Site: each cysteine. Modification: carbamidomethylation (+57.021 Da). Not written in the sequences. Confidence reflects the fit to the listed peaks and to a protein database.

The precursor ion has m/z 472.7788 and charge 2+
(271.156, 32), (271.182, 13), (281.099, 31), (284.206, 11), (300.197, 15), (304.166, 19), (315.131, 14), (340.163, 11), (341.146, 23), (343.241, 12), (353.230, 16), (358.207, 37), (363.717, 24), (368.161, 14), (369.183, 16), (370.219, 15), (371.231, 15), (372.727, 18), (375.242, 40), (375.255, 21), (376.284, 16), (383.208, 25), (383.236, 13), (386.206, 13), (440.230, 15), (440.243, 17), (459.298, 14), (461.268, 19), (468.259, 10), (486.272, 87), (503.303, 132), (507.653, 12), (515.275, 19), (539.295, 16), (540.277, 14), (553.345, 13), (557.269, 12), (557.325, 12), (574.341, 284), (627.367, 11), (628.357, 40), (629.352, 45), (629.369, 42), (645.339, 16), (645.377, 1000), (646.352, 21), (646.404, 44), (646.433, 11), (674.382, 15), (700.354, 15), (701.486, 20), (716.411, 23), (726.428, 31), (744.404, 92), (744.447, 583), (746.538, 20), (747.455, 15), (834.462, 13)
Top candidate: SLVAAQSLR
Probability: 99%
Modifications: none
Theoretical neutral mass: 943.5451 Da
Explained intensity: 72%
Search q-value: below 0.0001
Observed mass: 943.543 Da
Order not shown by the fragments: S1-L2, S7-R9
Fragment annotation: y2-NH3 271.18, b3 300.20, a4 343.24, y7-H2O(2+) 363.72, b4 371.23, y7(2+) 372.73, y3 375.24, y4-NH3 486.27, y4 503.30, y5 574.34, y6-H2O 627.37, y6-NH3 628.36, y6 645.38, y7-H2O 726.43, y7 744.45

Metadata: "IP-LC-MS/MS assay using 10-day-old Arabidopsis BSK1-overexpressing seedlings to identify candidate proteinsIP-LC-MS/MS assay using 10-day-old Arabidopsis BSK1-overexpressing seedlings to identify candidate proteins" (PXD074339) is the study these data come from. This sample is of Arabidopsis thaliana origin. Seedling proteins extracted in sucrose/Tris buffer, anti-GFP magnetic bead immunoprecipitation, DTT reduction, iodoacetamide alkylation, trypsin digestion; Easy-nLC 1200 coupled to timsTOF Pro LC-MS/MS. The proteins had been digested by trypsin. MS instrument: timsTOF Pro | fragmentation: CID.